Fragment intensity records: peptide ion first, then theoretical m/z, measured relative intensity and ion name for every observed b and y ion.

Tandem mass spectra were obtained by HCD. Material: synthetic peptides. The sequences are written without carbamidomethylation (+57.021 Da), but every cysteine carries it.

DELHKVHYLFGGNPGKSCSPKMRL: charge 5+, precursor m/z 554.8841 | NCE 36
132.102	999	y1+
245.077	809	b2+
288.203	58	y2+
322.699	146	y5++
366.215	107	y6++
369.532	43	y9+++
419.243	170	y3+
420.890	940	y11+++
430.225	346	b7++
446.231	103	y7++
466.238	39	b12+++
477.911	36	y13+++
489.747	845	y8++
495.220	125	b4+
496.919	125	y14+++
511.756	317	b8++
545.941	370	y15+++
547.338	121	y4+
553.794	487	y9++
568.298	409	b9++
582.305	703	y10++
583.636	126	y16+++
598.309	87	b16+++
623.315	127	b5+
630.831	979	y11++
641.833	135	b10++
644.391	394	y5+
670.343	107	b11++
687.853	93	y12++
698.854	314	b12++
716.363	140	y13++
722.383	130	b6+
731.423	249	y6+
744.874	366	y14++
755.875	224	b13++
818.408	320	y15++
891.454	132	y7+
978.486	190	y8+

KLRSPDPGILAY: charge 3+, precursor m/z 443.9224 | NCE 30
182.081	900	y1+
242.186	5	b2+
253.118	243	y2+
349.203	20	b6++
426.240	185	b8++
482.782	999	b9++
539.324	576	b10++
574.843	267	b11++
697.399	160	b6+
851.473	83	b8+
964.557	169	b9+

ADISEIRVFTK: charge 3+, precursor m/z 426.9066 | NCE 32
147.113	264	y1+
187.071	281	b2+
248.160	215	y2+
300.155	10	b3+
325.703	8	y5++
382.245	194	y6++
395.229	70	y3+
446.766	107	y7++
490.282	999	y8++
494.297	41	y4+
546.824	442	y9++
604.338	264	y10++
650.398	112	y5+
763.482	317	y6+
892.525	236	y7+
979.557	842	y8+

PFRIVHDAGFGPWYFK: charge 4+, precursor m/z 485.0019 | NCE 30
147.113	142	y1+
245.128	17	b2+
289.161	16	b7+++
294.181	172	y2+
312.840	11	b8+++
331.847	27	b9+++
370.692	429	y5++
375.724	54	b6++
399.203	80	y6++
399.877	17	b11+++
401.230	26	b3+
433.238	234	b7++
457.245	343	y3+
468.756	150	b8++
494.254	32	b13+++
497.267	731	b9++
514.314	21	b4+
570.801	183	b10++
599.312	999	b11++
613.382	70	b5+
643.324	406	y4+
647.838	41	b12++
740.377	148	y5+
740.878	31	b13++
750.441	32	b6+
797.398	90	y6+
993.526	18	b9+

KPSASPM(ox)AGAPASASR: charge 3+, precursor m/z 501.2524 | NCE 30
294.659	559	y6++
330.177	77	y7++
358.176	212	b7++
393.694	212	b8++
420.220	154	y4+
422.205	175	b9++
491.257	90	y5+
588.310	999	y6+
659.347	96	y7+
715.344	193	b7+
716.369	197	y8+
787.406	123	y9+
843.403	133	b9+
914.440	181	b10+

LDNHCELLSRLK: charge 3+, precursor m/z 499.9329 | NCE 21
147.113	88	y1+
229.118	163	b2+
252.169	35	y4++
308.711	222	y5++
365.253	175	y6++
385.150	149	b6++
441.692	247	b7++
498.234	107	b8++
503.330	709	y4+
509.789	107	y8++
578.319	201	y9++
616.414	616	y5+
619.801	113	b10++
635.340	826	y10++
676.343	207	b11++
692.854	999	y11++
729.498	60	y6+
769.293	304	b6+
882.377	346	b7+

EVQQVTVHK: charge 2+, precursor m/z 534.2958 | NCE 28
147.113	461	y1+
229.118	452	b2+
284.172	569	y2+
357.177	218	b3+
383.240	183	y3+
420.240	818	y7++
469.775	338	y8++
484.288	904	y4+
485.235	134	b4+
583.356	697	y5+
711.415	836	y6+
839.473	999	y7+
921.479	132	b8+